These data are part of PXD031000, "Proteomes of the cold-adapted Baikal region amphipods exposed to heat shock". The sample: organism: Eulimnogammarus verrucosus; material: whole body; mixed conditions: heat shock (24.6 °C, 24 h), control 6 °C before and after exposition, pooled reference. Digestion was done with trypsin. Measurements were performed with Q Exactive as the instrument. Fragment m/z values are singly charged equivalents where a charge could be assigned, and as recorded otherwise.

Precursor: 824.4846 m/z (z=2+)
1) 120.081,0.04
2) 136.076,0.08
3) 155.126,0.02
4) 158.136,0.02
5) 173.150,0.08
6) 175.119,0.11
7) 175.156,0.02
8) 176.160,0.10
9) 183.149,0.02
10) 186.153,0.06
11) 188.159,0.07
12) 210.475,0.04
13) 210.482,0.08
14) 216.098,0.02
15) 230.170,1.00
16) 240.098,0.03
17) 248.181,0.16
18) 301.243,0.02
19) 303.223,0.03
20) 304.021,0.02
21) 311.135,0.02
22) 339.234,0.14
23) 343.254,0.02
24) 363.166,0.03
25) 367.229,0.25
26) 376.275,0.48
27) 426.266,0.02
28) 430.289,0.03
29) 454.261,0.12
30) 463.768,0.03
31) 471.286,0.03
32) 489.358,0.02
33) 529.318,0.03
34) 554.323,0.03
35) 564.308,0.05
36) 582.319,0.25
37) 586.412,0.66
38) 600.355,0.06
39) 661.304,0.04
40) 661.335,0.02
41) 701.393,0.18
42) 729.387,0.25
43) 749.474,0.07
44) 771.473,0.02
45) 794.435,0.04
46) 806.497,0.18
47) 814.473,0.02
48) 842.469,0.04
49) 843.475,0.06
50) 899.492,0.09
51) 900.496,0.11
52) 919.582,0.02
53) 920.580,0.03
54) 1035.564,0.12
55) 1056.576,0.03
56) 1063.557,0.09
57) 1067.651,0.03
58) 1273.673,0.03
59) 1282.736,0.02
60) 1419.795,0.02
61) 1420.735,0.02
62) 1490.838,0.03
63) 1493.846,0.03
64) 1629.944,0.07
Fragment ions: 230.170 whole tag | 586.412 y3 | 376.275 y1 | 367.229 b1 | 729.387 b4 | 582.319 b3 | 701.393 a4 | 806.497 y5 | 339.234 a1 | 454.261 b2 | 899.492 b6 | 136.076 imm(Y) | 749.474 y4 | 564.308 b3-H2O | 842.469 b5 | 120.081 imm(F) | 554.323 a3 | 363.166 SQF internal | 426.266 a2 | 489.358 y2 | 216.098 SQ internal | 814.473 a5 | 919.582 y6
Ranked matches: {"[+229.1629]-HSQFIGYPIK[+229.1629]": "99%"}
PTMs: a TMT 6/10/11-plex tag on the N-terminus and a TMT 6/10/11-plex tag on K10
Elemental formula: C73[13C]8H124N16[15N]2O18
Theoretical neutral mass: 1646.9550 Da
Matched intensity: 68%
Stretches of unproven order: none